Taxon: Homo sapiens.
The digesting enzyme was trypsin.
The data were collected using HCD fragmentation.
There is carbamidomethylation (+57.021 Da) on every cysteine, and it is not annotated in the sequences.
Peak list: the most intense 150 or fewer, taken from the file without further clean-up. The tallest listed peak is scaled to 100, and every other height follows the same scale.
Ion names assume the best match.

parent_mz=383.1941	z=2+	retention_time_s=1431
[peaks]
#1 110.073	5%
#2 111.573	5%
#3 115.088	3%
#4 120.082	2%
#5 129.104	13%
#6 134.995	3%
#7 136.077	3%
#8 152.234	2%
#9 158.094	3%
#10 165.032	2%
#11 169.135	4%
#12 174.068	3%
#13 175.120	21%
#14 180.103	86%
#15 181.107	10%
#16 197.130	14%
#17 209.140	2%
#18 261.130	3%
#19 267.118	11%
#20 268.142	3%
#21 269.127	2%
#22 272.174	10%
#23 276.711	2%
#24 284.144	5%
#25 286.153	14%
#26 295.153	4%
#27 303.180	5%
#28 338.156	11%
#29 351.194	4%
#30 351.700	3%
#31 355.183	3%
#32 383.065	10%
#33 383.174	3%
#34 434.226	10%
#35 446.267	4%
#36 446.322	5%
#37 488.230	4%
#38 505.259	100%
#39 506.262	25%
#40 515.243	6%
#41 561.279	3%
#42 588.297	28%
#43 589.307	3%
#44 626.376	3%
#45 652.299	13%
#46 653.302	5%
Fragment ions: 175.120 -> y1 +R, 303.180 -> y2 +Q, 434.226 -> y3 +M, 505.259 -> y4 +A, 652.299 -> y5 +M[Oxidation], 261.130 -> b2 +LM[Oxidation], 158.094 -> y1-17, 286.153 -> y2-17, 488.230 -> y4-17, 588.297 -> y5-64, 197.130 -> b2-64, 351.194 -> parent-64^2, 351.700 -> parent-64^2 13C, 506.262 -> y4 13C, 653.302 -> y5 13C
Match: LM[Oxidation]AMQR (0.99)
Chemical formula: C30H56N10O9S2
Calculated monoisotopic mass: 764.3673 Da
Precursor mass error: +8.3 ppm
Observed mass: 764.374 Da
Order taken from the database: none